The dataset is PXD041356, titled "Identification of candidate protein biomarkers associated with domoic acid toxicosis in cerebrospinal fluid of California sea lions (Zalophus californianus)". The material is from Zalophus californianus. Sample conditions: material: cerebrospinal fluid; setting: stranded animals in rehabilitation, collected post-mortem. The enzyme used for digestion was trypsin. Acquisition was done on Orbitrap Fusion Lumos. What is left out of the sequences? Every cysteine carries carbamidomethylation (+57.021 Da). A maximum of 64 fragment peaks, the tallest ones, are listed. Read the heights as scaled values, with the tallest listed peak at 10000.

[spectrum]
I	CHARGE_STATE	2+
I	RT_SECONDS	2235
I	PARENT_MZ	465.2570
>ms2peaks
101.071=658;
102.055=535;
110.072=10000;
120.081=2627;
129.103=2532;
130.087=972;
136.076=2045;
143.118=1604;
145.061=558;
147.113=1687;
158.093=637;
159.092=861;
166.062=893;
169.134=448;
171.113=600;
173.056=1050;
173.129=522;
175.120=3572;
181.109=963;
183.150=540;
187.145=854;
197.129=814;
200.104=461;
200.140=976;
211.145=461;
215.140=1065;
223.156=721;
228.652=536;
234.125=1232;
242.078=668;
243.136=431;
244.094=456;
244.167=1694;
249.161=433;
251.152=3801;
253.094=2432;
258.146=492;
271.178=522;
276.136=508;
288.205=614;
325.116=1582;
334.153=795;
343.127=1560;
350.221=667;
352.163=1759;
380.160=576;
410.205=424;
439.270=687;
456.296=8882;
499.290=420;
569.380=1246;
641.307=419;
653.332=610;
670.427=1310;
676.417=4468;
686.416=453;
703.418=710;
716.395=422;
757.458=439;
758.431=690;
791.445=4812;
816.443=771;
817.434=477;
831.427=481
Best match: DGSTIPIAR (secure)
PTMs: none
Elemental formula: C39H68N12O14
Theoretical neutral mass: 928.4978 Da
Mass error: +1.8 ppm
Matched intensity: 24%
Backbone bonds with an ion: 5 of 8
Protein match: Beta-Ala-His dipeptidase isoform X1 (CNDP1, A0A6J2BP90)
Residues: 446-454
Species: Zalophus californianus
Ions assigned:
ion	m/z
y1	175.12
y4	456.30
y4++	228.65
y5	569.38
y6	670.43
y7	757.46
b2	173.06
y1-NH3	158.09
y4-NH3	439.27
b3-H2O	242.08
b4-H2O	343.13
a2	145.06